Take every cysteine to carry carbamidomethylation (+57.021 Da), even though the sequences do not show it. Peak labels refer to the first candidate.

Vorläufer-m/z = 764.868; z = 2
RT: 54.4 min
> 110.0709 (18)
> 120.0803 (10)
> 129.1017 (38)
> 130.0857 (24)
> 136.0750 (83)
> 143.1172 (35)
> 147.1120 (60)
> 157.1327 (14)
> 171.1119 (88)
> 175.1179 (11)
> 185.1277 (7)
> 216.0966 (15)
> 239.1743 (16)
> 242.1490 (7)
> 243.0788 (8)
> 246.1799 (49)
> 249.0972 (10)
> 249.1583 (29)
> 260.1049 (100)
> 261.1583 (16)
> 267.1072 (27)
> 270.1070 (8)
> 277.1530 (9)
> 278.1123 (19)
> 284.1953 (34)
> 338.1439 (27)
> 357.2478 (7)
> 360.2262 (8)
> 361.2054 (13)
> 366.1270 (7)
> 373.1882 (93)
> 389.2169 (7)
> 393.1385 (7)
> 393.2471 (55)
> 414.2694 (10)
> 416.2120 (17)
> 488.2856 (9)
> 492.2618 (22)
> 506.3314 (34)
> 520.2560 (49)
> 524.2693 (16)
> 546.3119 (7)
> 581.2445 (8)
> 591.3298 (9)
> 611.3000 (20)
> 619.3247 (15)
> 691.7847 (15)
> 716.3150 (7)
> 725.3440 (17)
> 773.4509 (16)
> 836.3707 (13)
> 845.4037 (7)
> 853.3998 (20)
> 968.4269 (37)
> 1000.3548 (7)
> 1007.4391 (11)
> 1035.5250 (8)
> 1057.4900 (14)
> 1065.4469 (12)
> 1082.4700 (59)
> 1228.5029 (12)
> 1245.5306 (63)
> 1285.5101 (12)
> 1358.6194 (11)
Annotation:
  147.11 y1
  246.18 y2
  361.21 y3
  524.27 y4
  611.30 y5
  725.34 y6
  853.40 y7
  968.43 y8
  1082.47 y9
  1245.53 y10
  1358.62 y11
  171.11 b2
  284.20 b3
  129.10 y1-H2O
  130.09 y1-NH3
  836.37 y7-NH3
  1065.45 y9-NH3
  1228.50 y10-NH3
  143.12 a2
  157.13 int AI-CO
  185.13 int AI
  249.16 int IY-CO
  277.15 int IY
  278.11 int YN
  366.13 int SYD
  393.14 int YND
  136.08 imm Y
Possible peptides: {"VAIYNDQNSYDVK": 0.99}
Matched intensity: 52% | Protein: Eosinophil peroxidase-like (LOC115581872, A0A671V1D3) | Measured neutral mass: 1527.721 Da | Order taken from the database: V1-A2

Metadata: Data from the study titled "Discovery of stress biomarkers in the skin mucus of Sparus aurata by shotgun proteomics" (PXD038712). Source species: Sparus aurata. The sample: material: skin mucus; treatment: hypoxia. Digestion protease: trypsin. MS/MS acquired on Q Exactive.